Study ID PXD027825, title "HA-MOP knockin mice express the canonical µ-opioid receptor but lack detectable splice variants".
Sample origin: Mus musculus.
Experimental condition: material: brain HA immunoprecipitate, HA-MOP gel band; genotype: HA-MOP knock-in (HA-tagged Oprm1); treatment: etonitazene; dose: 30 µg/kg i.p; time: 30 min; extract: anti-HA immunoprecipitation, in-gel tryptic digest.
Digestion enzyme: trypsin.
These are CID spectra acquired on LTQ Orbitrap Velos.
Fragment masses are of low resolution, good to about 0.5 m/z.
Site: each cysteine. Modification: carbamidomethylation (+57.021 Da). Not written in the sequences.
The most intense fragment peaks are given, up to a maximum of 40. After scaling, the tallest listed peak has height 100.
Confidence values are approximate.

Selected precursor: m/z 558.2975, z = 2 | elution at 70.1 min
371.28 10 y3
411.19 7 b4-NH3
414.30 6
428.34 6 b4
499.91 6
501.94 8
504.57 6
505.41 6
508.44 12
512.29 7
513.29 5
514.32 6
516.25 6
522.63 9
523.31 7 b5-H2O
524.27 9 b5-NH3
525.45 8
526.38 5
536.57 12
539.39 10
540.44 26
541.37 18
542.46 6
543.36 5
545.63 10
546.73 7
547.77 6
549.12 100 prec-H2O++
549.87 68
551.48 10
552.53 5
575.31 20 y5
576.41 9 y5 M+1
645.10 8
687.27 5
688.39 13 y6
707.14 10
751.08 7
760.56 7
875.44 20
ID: QDLALGM(+15.99)PVR 90%
Modified residues: oxidation on M7 | Chemical formula: C47H82N14O15S | Theoretical neutral mass: 1114.5805 Da | Error: -0.0 ppm | Matched intensity: 35% | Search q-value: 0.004 | From protein: Protein zyg-11 homolog B (Zyg11b, Q3UFS0) | Position in protein: 393-402